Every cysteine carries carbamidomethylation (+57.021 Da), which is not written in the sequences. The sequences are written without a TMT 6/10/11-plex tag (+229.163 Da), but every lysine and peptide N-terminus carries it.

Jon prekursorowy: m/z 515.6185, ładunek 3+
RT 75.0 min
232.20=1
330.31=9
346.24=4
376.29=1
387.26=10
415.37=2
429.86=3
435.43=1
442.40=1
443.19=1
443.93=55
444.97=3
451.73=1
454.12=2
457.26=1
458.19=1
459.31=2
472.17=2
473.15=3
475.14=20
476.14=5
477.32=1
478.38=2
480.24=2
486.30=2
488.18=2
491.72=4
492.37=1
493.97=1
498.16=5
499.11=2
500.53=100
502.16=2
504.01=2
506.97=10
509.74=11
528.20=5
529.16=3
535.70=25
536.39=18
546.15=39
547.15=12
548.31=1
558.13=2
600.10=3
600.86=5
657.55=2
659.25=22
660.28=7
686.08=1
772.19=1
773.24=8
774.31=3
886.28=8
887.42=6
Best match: ANLMNLLAENGR
Estimated probability: 99%
Modifications: only the fixed ones; Calculated mass: 1543.8344 Da; Matched intensity: 68%; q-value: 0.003; From protein: ATP synthase peripheral stalk subunit OSCP, mitochondrial (Atp5po, Q9DB20); Organism: Mus musculus
Annotated peaks: b7²⁺ 500.53 | y8²⁺ or b6²⁺ 443.93 | y5 546.15 | b8²⁺ 535.70 | y6 or b4 659.25 | y4 475.14 | y5 isotope 547.15 | y6²⁺ 330.31 | b5 773.24 | b3 528.20 | y4 isotope 476.14 | b5 isotope 774.31

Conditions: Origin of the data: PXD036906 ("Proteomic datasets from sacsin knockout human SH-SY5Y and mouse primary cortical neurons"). Taxonomy: Mus musculus. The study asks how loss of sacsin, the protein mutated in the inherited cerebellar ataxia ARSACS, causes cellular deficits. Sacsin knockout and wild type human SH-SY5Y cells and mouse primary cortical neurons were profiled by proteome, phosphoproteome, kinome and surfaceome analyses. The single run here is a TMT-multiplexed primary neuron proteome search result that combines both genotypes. Proteins were proteolysed with trypsin. Method used for fragmentation: CID. The fragment scans are low resolution (about ±0.5 m/z).